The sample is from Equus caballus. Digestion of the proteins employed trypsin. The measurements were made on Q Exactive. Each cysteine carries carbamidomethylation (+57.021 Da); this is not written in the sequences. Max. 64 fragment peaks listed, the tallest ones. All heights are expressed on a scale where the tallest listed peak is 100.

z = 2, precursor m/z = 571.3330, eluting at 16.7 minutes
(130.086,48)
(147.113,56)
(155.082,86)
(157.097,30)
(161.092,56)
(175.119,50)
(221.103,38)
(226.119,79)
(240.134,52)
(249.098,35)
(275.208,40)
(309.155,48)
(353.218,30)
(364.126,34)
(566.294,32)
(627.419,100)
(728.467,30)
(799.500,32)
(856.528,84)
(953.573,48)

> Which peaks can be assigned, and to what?
147.113 is y1, 275.208 is y2, 627.419 is y6, 728.467 is y7, 799.500 is y8, 856.528 is y9, 953.573 is y10, 130.086 is y1-NH3, 161.092 is a2, 155.082 is int PG, 226.119 is int PGA, 240.134 is int PAA, 353.218 is int PAAI

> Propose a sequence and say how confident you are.
TSPGATPAAIKK, probability 99%

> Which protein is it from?
Macrophage-capping protein (CAPG, A0A3Q2H7R9), residues 233 to 244.